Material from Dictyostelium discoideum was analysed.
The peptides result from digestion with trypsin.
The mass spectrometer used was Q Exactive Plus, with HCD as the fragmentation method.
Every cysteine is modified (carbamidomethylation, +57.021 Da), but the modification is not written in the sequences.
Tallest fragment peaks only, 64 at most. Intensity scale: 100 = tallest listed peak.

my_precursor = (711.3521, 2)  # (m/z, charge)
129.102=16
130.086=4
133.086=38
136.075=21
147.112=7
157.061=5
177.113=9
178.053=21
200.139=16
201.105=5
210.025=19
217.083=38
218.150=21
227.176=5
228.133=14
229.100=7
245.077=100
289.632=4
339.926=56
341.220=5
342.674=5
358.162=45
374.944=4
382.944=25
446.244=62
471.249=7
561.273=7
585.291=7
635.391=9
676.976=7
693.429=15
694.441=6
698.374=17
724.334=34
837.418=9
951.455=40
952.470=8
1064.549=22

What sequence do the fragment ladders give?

The neutral mass is 1420.690 Da for the 2+ precursor at m/z 711.3521.

From a start of water plus a proton (19.018), the y ions read from the C-terminal end:
y1 147.112: +128.094 = K
y2 218.150: +71.038 = A
y4 446.244: +228.094 = a gap that could be D + L/I, or E + V, or M + P, or N + N
y5 561.273: +115.029 = D
y6 724.334: +163.061 = Y
y7 837.418: +113.084 = L/I
y8 951.455: +114.037 = N
y9 1064.549: +113.094 = L/I
Remainder from the last y ion to MH+: 357.15 = an unassigned stretch

b series, reading in from the N-terminus, initial value a proton (1.007):
b2 245.077: +244.070 = a gap that could be D + E, or M(+15.99) + P
b3 358.162: +113.085 = L/I
b4 471.249: +113.087 = L/I
b5 585.291: +114.042 = N
b6 698.374: +113.083 = L/I

Reading, N- to C-terminus: [244.070 Da]LLNLYD[228.094 Da]AK (unresolved stretches are given as masses). I and L are not distinguished.

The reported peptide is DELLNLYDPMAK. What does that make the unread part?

Gap 244.070 -> DE (244.070)
Gap 228.094 -> PM (228.093)
Its calculated mass is 1420.691 Da, and the precursor gives 1420.690.

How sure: very high, 99%
What each peak is:
y1-H2O: 129.102
y1-NH3: 130.086
immonium Y: 136.075
y1: 147.112
y2-H2O: 200.139
int(PM-CO): 201.105
a2: 217.083
y2: 218.150
int(LL): 227.176
int(LN): 228.133
int(PM): 229.100
b2: 245.077
int(LLN): 341.220
b3: 358.162
y4: 446.244
b4: 471.249
y5: 561.273
b5: 585.291
b6: 698.374
y6: 724.334
y7: 837.418
y8: 951.455
y9: 1064.549